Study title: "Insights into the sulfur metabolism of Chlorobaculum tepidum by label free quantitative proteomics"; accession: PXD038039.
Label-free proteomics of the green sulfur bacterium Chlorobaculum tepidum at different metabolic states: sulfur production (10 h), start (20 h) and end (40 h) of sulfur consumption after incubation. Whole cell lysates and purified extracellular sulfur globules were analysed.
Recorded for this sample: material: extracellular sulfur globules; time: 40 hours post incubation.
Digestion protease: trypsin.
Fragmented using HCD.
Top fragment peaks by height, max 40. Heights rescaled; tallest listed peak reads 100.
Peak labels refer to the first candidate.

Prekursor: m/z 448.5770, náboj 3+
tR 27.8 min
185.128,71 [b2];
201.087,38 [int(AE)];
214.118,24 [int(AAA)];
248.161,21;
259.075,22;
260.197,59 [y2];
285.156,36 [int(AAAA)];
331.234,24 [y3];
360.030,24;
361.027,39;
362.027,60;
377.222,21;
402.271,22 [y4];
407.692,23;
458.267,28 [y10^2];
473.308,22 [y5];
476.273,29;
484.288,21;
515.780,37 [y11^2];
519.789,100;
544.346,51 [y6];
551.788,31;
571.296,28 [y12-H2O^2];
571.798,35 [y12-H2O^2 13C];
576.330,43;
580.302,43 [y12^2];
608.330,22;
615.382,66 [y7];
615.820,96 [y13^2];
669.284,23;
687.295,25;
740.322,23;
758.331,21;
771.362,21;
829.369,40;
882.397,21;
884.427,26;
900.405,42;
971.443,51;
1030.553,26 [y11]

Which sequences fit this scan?
LAEDGDKAAAAAIK
Est. probability: 0.99

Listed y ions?
y2, y3, y4, y5, y6, y7, y10, y11, y12 and y13.